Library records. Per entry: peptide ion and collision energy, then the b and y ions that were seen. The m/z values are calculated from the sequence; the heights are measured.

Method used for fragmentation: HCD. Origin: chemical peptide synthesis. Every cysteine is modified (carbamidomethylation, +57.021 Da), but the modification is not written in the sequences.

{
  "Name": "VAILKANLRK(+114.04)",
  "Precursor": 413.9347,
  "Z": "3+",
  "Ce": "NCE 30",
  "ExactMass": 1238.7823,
  "productMz": [171.113,261.156,284.197,417.257,422.262,478.804,530.341,535.346,570.864,644.384,715.421,843.516,956.600],
  "rel": [31.01,3.00,11.00,3.00,58.01,52.98,5.00,28.00,58.01,25.00,100.00,54.00,21.00],
  "ann": ["b2","y1","b3","y2","y6²⁺","y7²⁺","y3","y8²⁺","y9²⁺","y4","y5","y6","y7"]
}

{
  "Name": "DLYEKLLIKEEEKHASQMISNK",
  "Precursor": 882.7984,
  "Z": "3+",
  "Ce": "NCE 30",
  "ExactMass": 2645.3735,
  "productMz": [147.113,229.118,261.156,348.188,392.182,461.272,508.253,521.224,572.301,592.312,636.822,649.319,701.343,720.371,752.401,762.403,765.865,807.403,816.448,829.912,875.487,878.440,884.978,886.454,920.496,942.996,988.571,999.538,1015.499,1028.042,1063.586,1093.562,1128.107,1143.594,1150.104,1193.620,1209.639,1250.641,1272.636],
  "rel": [38.89,61.13,50.00,100.00,50.00,22.22,66.65,27.78,16.66,16.66,11.11,11.11,11.11,11.11,22.22,61.13,16.66,77.78,27.78,33.33,38.89,66.65,5.55,50.00,16.66,50.00,27.78,61.13,61.13,11.11,44.43,16.66,33.33,11.11,27.78,11.11,22.22,11.11,5.55],
  "ann": ["y1","b2","y2","y3","b3","y4","y9²⁺","b4","y10²⁺","y5","y11²⁺","b5","y12²⁺","y6","b12²⁺","b6","y13²⁺","y7","b13²⁺","y14²⁺","b7","y8","b14²⁺","y15²⁺","b15²⁺","y16²⁺","b8","y17²⁺","y9","b17²⁺","y18²⁺","b18²⁺","y19²⁺","y10","b19²⁺","b20²⁺","y20²⁺","b21²⁺","y11"]
}

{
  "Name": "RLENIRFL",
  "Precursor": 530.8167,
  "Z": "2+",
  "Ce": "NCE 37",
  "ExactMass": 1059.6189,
  "productMz": [132.102,270.192,279.170,391.735,399.235,435.271,465.269,513.278,548.355,626.362,662.398,791.441,904.525],
  "rel": [13.89,11.11,27.78,75.00,38.89,11.11,11.11,100.00,11.11,47.22,27.78,50.00,41.67],
  "ann": ["y1","b2","y2","b6²⁺","b3","y3","b7²⁺","b4","y4","b5","y5","y6","y7"]
}

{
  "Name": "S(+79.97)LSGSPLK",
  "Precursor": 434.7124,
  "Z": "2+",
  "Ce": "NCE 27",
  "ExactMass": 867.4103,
  "productMz": [147.113,260.197,281.090,294.671,357.250,368.122,444.282,501.303,588.335,701.419],
  "rel": [68.99,8.00,9.00,2.00,15.00,3.00,12.00,30.00,100.00,5.00],
  "ann": ["y1","y2","b2","y6²⁺","y3","b3","y4","y5","y6","y7"]
}

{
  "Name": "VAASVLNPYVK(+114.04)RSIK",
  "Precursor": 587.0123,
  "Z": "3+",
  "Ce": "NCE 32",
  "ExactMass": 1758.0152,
  "productMz": [147.113,171.113,242.150,260.197,329.182,503.330,552.830,609.851,666.393,715.928,745.468,759.444,794.962,830.481,844.536,1007.600,1104.652,1218.695,1331.779],
  "rel": [10.00,68.99,9.00,3.00,8.00,6.00,58.01,41.99,47.00,22.00,12.00,56.98,100.00,58.98,9.00,8.00,91.02,33.01,11.00],
  "ann": ["y1","b2","b3","y2","b4","y4","y8²⁺","y9²⁺","y10²⁺","y11²⁺","y5","y12²⁺","y13²⁺","y14²⁺","y6","y7","y8","y9","y10"]
}

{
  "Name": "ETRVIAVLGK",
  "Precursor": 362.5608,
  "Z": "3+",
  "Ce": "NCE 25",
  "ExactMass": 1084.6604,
  "productMz": [147.113,159.113,204.134,208.647,244.166,317.218,387.199,416.287,428.292,478.816,486.267,487.324,599.351,600.408,670.388,769.457],
  "rel": [19.78,3.30,74.71,6.59,3.30,100.00,6.59,46.14,5.49,9.89,20.87,75.83,8.79,3.30,18.68,4.39],
  "ann": ["y1","y3²⁺","y2","y4²⁺","y5²⁺","y3","b3","y4","y8²⁺","y9²⁺","b4","y5","b5","y6","b6","b7"]
}

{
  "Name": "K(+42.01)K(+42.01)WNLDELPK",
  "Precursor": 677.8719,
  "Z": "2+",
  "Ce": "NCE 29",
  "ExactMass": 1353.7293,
  "productMz": [147.113,244.166,341.218,357.250,486.292,527.298,601.319,641.341,714.403,828.446,869.452,998.494,1014.525,1111.578,1184.631],
  "rel": [10.00,100.00,39.99,11.00,9.00,15.00,7.00,6.00,6.00,18.01,8.00,15.00,66.02,14.00,9.00],
  "ann": ["y1","y2","b2","y3","y4","b3","y5","b4","y6","y7","b6","b7","y8","b8","y9"]
}

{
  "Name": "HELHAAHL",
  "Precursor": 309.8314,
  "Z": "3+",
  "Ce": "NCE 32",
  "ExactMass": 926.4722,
  "productMz": [132.102,259.130,267.109,269.161,274.651,294.648,330.167,340.198,380.193,411.235,517.252,548.294,588.289,659.326],
  "rel": [28.88,63.33,100.00,41.11,10.00,12.22,2.22,12.22,46.66,10.00,20.00,3.33,12.22,6.67],
  "ann": ["y1","b4²⁺","b2","y2","y5²⁺","b5²⁺","b6²⁺","y3","b3","y4","b4","y5","b5","b6"]
}

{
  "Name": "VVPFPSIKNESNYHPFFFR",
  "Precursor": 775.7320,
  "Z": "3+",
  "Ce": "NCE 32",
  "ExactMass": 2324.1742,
  "productMz": [175.119,199.144,296.197,322.187,357.192,425.722,469.256,507.253,607.791,616.324,713.377,729.333,793.381,849.923,850.436,893.439,941.965,1013.499,1015.500,1064.026,1127.542,1214.574,1343.617,1457.660,1585.755,1709.865,1785.871],
  "rel": [11.00,18.01,3.00,4.00,3.00,3.00,6.00,2.00,3.00,6.00,100.00,11.00,23.00,10.00,22.00,11.00,87.01,7.00,11.00,18.01,6.00,11.00,10.00,21.00,9.00,2.00,3.00],
  "ann": ["y1","b2","b3","y2","y5²⁺","y6²⁺","y3","y7²⁺","y9²⁺","y4","y5","y11²⁺","y12²⁺","y13²⁺","y6","y14²⁺","y15²⁺","y7","y16²⁺","y17²⁺","y8","y9","y10","y11","y12","b15","y14"]
}